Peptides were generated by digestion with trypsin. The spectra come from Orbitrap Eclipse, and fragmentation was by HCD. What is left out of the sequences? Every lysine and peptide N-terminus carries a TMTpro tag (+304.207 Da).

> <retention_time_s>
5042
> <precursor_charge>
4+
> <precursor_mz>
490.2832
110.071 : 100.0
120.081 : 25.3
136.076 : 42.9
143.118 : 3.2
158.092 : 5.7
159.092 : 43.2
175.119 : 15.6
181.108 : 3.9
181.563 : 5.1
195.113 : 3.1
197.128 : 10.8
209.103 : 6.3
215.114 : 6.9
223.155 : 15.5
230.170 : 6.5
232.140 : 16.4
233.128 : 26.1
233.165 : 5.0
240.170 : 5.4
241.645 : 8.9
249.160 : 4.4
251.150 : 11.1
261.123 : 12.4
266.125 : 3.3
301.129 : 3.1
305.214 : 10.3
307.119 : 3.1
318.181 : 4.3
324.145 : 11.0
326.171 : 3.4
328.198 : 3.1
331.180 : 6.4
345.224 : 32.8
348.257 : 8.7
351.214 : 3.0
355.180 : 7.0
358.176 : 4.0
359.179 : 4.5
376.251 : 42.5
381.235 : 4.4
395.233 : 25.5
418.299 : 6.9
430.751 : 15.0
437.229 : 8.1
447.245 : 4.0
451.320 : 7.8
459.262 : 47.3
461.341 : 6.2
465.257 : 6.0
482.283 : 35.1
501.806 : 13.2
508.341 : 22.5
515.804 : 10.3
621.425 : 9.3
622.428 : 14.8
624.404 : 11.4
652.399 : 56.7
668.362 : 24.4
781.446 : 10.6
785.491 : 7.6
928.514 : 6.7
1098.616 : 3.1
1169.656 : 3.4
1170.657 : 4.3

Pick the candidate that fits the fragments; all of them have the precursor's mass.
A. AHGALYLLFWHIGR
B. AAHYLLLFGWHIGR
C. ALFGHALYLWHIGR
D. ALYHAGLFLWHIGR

D. Matched b and y fragment ions: 10 for A, 9 for B, 8 for C and 16 for D.

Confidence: 0.99
Fragment ions:
imm(H) 110.071
imm(F) 120.081
imm(Y) 136.076
y1-NH3 158.092
imm(W) 159.092
y1 175.119
internal-HA-CO 181.108
internal-HA 209.103
y2-NH3 215.114
internal-HI-CO 223.155
y2 232.140
y4++ 241.645
internal-HI 251.150
internal-HAG 266.125
internal-YH 301.129
tag ion 305.214
internal-GLF 318.181
internal-WH 324.145
y5-NH3++ 326.171
y3-NH3 328.198
y3 345.224
a1 348.257
b1 376.251
b4++ 395.233
b5++ 430.751
internal-LWH 437.229
b6++ 459.262
a2 461.341
y4-NH3 465.257
y4 482.283
b7++ 515.804
a3 624.404
b3 652.399
y5 668.362
y6 781.446
y7 928.514
y9 1098.616
y10 1169.656
y10 isotope 1170.657